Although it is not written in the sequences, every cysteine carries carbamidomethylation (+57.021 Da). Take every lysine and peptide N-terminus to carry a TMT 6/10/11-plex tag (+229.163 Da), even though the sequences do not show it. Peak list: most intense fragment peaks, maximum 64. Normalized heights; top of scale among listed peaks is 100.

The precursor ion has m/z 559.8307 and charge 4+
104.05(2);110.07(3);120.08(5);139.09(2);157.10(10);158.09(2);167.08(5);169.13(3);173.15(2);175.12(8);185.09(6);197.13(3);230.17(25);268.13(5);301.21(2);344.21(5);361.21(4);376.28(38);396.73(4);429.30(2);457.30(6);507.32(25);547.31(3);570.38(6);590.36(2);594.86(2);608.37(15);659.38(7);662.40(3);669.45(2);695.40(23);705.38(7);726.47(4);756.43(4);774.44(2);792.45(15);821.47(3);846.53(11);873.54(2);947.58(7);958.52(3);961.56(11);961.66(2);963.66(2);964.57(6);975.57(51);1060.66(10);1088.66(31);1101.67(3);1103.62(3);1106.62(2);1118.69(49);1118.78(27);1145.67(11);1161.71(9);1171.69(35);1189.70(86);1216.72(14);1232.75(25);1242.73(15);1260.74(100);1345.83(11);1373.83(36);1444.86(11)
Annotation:
376.28,y1 +K
507.32,y2 +M
608.37,y3 +T
695.40,y4 +S
792.45,y5 +P
396.73,y5 2+
361.21,b1 +M
846.53,b3 +QK
975.57,b4 +E
1088.66,b5 +I
1189.70,b6 +T
1260.74,b7 +A
1373.83,b8 +L
1444.86,b9 +A
590.36,y3-H2O
774.44,y5-H2O
1171.69,b6-H2O
1242.73,b7-H2O
947.58,a4
1060.66,a5
1161.71,a6
1232.75,a7
1345.83,a8
157.10,PS-CO internal
167.08,PS-H2O internal
185.09,PS internal
104.05,Imm-M
230.17,tag ion
Assignment: MQKEITALAPSTMK [confident]
PTMs: only the fixed ones
Formula: C90[13C]12H177N20[15N]3O27S2
Matched intensity: 73%
Cleavages seen: 12 of 13
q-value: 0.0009
Precursor neutral mass: 2235.294 Da

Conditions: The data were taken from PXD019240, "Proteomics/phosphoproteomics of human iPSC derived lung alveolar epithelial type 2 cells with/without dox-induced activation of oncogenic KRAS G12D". This one is from Homo sapiens. Human iPSC-derived alveolar epithelial type 2 cells (iAEC2s) engineered with a doxycycline-inducible oncogenic KRAS G12D cassette were used to model the earliest events of lung adenocarcinoma initiation. Dox-exposed and vehicle-exposed cells were compared by TMT-labelled deep proteomics and phosphoproteomics; all eight samples were pooled in one TMT set, so every run holds both conditions. Sample details: strain: iPSC line with NKX2-1 GFP and SFTPC tdTomato reporters; material: iPSC-derived alveolar epithelial type 2 cells; genotype: doxycycline-inducible KRAS G12D in AAVS1; extract: whole proteome; tmt mix: doxycycline vs vehicle. Digestion of the proteins employed trypsin. Analysis was carried out on Q Exactive HF-X. These are deconvoluted peaks, so an ion of higher charge, the precursor included, can appear at its 1+ m/z.